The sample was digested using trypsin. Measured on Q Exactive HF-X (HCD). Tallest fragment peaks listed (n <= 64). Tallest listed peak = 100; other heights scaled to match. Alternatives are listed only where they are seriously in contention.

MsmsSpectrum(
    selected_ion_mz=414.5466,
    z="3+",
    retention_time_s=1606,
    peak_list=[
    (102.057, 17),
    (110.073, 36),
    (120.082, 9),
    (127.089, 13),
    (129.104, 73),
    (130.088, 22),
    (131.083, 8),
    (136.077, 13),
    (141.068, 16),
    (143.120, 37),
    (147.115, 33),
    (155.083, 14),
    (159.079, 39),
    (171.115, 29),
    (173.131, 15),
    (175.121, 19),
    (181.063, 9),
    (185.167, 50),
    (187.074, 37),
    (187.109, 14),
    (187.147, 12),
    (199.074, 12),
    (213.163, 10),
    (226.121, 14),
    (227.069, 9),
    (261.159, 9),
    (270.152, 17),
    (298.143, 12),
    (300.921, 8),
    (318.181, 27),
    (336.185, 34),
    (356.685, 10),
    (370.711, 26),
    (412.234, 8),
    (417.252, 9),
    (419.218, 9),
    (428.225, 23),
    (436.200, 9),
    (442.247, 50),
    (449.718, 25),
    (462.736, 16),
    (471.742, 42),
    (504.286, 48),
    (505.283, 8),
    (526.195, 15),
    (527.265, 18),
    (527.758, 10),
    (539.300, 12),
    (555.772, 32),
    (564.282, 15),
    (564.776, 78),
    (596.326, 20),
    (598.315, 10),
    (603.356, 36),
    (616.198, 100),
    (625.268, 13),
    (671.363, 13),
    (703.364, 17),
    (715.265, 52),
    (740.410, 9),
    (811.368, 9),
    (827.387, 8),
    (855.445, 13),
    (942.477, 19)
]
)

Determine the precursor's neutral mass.
Multiplying (m/z − 1.00728) by 3 gives a neutral mass of 1240.618 Da.

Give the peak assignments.
564.776  y11++
129.104  y1-H2O
504.286  y5
471.742  y9++
143.120  a2
603.356  y6
110.073  immonium H
147.115  y1
555.772  y11-H2O++
171.115  b2
318.181  y3
370.711  y7++
428.225  y8++
130.088  y1-NH3
942.477  y9
102.057  immonium E
462.736  y9-H2O++
855.445  y8
417.252  y4
740.410  y7
261.159  y2
419.218  y8-H2O++
131.083  y2++

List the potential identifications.
1. IGESN(+0.98)HVSVGNK [secure, 99%]